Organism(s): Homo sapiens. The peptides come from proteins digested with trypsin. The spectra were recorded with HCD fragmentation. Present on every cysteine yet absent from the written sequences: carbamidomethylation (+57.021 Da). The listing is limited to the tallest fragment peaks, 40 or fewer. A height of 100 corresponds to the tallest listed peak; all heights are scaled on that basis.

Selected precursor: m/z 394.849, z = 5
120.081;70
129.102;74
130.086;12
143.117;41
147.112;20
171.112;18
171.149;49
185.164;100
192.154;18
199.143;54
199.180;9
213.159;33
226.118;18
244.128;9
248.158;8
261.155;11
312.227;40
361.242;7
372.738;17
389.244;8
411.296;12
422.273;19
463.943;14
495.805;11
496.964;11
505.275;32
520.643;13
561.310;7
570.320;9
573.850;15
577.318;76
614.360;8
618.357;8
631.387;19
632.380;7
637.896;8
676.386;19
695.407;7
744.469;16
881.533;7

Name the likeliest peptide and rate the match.
VVLVAVDKGVFVLNKKNK
Estimated confidence: high, 99%

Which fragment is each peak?
120.081 = imm. F | 129.102 = y1-H2O | 130.086 = y1-NH3 | 143.117 = int(VA-CO) | 147.112 = y1 | 171.112 = int(VA) | 171.149 = a2 | 185.164 = int(VL-CO) | 199.143 = b2 | 213.159 = int(VL) | 244.128 = y2-NH3 | 261.155 = y2 | 312.227 = b3 | 372.738 = y6++ | 389.244 = y3 | 411.296 = b4 | 422.273 = y7++ | 463.943 = y12+++ | 495.805 = y8++ | 496.964 = y13+++ | 520.643 = y14+++ | 573.850 = y10++ | 614.360 = y5-NH3 | 631.387 = y5 | 637.896 = y11++ | 695.407 = y12++ | 744.469 = y6 | 881.533 = b9

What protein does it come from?
Complement C3 (C3, P01024), residues 593 to 610.